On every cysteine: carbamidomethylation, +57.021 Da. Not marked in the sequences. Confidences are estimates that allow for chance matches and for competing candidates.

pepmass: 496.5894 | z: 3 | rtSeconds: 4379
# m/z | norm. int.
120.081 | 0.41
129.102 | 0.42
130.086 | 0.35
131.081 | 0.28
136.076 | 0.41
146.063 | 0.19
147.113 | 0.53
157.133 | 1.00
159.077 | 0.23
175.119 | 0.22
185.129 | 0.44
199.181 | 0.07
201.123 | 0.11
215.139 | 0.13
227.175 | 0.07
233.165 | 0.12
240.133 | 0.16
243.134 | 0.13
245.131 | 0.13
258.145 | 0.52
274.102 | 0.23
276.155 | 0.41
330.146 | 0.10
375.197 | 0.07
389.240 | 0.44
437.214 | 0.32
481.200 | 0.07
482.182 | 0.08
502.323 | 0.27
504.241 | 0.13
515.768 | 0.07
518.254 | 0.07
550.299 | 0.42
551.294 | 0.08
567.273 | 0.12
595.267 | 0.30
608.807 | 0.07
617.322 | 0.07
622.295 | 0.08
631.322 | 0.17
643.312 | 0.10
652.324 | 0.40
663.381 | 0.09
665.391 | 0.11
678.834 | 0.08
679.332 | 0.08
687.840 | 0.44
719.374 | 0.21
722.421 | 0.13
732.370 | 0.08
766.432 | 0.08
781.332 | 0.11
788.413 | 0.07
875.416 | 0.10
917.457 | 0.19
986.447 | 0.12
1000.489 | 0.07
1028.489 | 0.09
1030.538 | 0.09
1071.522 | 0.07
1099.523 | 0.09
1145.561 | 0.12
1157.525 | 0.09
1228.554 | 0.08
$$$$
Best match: LASADIETYLLEK, carrying a sodium ion in place of a proton (+21.982 Da) at an undetermined site
Confidence: very likely
Measured neutral mass: 1486.746 Da
Ions assigned: 147.11 = y1 | 276.16 = y2 | 389.24 = y3 | 502.32 = y4 | 665.39 = y5 | 766.43 = y6 | 917.46 = y7 | 1030.54 = y8 | 515.77 = y8^2+ | 1145.56 = y9 | 608.81 = y10^2+ | 652.32 = y11^2+ | 687.84 = y12^2+ | 185.13 = b2 | 986.45 = b9 | 1099.52 = b10 | 129.10 = y1-H2O | 130.09 = y1-NH3 | 258.15 = y2-H2O | 643.31 = y11-H2O^2+ | 678.83 = y12-H2O^2+ | 679.33 = y12-NH3^2+ | 157.13 = a2 | 131.08 = int. AS-CO | 159.08 = int. AS | 199.18 = int. LL-CO | 215.14 = int. LE-CO | 227.18 = int. LL | 243.13 = int. LE | 274.10 = int. SAD | 136.08 = immonium Y

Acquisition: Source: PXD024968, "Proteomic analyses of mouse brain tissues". Origin (species): Mus musculus. Cleavage enzyme: trypsin. The peptide ions were fragmented by HCD; the mass spectrometer was Q Exactive HF.